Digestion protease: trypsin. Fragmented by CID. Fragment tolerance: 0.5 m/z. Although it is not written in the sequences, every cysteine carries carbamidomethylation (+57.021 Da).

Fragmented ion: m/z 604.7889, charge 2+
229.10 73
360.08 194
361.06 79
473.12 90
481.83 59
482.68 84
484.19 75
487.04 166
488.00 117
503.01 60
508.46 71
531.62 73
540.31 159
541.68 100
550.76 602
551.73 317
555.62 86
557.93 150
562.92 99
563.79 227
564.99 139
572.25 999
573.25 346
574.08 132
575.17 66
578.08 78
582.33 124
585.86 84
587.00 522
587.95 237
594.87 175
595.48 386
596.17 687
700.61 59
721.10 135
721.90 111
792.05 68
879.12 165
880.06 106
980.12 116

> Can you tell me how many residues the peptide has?
Its length is 11 residues.

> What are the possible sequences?
NNTSAM(ox)TIGQR
Assignment confidence: secure, 99%
Alternative assignments: n/a

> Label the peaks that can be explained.
360.08 y3
473.12 y4
721.10 y6
792.05 y7
879.12 y8
980.12 y9
229.10 b2
595.48 precursor-H2O 2+
880.06 y8 isotope

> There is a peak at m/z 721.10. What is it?
Identity of m/z 721.10: y6 - the last 6 residues (MTIGQR), charge 1+.

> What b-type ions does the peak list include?
b2.

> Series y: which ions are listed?
y3, y4, y6, y7, y8 and y9.